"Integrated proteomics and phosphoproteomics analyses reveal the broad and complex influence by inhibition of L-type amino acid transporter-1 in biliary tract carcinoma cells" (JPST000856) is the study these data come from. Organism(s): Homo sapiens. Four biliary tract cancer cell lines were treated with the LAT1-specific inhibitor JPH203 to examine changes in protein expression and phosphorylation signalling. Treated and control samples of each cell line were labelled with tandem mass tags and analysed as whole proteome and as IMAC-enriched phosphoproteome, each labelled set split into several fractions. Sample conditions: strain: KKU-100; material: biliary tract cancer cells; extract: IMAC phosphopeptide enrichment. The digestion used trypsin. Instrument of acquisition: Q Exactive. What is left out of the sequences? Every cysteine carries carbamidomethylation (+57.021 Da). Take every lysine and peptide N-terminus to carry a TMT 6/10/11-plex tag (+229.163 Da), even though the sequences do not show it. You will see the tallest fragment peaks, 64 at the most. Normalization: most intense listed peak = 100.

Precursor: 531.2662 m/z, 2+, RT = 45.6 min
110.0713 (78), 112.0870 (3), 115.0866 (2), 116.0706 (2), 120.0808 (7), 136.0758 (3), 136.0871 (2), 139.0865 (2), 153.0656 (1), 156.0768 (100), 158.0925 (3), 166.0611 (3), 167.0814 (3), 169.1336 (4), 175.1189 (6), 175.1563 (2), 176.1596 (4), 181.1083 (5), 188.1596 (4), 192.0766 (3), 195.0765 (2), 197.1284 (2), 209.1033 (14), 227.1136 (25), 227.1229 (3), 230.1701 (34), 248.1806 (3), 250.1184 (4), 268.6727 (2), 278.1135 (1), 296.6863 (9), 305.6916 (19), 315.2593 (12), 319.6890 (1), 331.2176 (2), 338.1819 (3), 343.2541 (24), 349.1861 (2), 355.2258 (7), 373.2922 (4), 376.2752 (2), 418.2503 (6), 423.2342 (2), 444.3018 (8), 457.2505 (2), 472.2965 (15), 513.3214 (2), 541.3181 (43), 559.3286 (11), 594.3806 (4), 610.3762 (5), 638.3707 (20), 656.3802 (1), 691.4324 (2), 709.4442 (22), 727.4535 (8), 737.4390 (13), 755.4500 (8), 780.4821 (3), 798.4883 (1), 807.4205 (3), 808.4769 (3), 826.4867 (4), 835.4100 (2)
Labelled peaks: 156.0768 (y1 +H); 227.1136 (y2 +A); 423.2342 (y4 +PV); 343.2541 (b1 +L); 472.2965 (b2 +E); 835.4100 (b5 +S(ph)PV); 209.1033 (y2-H2O); 541.3181 (b3-H3PO4); 638.3707 (b4-H3PO4); 737.4390 (b5-H3PO4); 808.4769 (b6-H3PO4); 315.2593 (a1); 444.3018 (a2); 807.4205 (a5); 169.1336 (internal-PV-CO); 197.1284 (internal-PV); 110.0713 (imm. H); 230.1701 (intact tag)
Putative IDs:
* LES(ph)PVAH: 0.99
Modifications: phosphorylation on S3; Molecular formula: C41[13C]4H74N10[15N]O16P; Monoisotopic mass: 1060.5157 Da; Error: +2.0 ppm; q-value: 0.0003; Organism: Homo sapiens